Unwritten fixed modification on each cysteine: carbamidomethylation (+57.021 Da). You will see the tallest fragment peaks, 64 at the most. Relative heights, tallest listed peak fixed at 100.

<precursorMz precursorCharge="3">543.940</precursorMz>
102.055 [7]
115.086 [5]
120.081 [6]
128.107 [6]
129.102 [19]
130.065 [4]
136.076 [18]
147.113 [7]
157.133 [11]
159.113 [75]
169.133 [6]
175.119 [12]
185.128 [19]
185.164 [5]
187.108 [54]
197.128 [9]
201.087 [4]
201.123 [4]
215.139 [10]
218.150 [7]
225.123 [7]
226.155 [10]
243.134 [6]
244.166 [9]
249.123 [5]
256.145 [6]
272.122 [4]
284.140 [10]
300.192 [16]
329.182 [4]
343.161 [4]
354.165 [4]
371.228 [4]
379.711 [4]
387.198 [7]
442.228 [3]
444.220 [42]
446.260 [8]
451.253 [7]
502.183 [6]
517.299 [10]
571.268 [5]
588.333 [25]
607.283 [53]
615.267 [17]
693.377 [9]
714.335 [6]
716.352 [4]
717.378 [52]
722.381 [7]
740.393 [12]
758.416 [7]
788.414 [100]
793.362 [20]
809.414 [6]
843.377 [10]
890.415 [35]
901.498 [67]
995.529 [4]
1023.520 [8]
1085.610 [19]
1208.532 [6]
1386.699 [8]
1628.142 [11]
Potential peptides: {"(+26)-AKPVSSGSPWYGPDR": 0.80}
Fragment ions: Imm-Y at 136.076 | y1 at 175.119 | b2 at 226.155 | y3 at 387.198 | y4 at 444.220 | y5 at 607.283 | b8-H2O at 722.381 | b8 at 740.393 | y6 at 793.362 | y7 at 890.415 | a10 at 995.529 | b10 at 1023.520 | y11 at 1208.532

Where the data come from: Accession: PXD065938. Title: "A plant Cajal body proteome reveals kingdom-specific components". The analysed material came from Nicotiana benthamiana. Sample conditions: material: leaf nuclear fractions and isolated Cajal bodies; extract: fluorescence-activated sorted nuclei and particles, crosslink reversed; method: label-free, Orbitrap Exploris 480, top20 HCD; pooled peak list. Peptides were produced with trypsin as the protease. Fragments with a clear isotope pattern were recalculated as singly charged ions.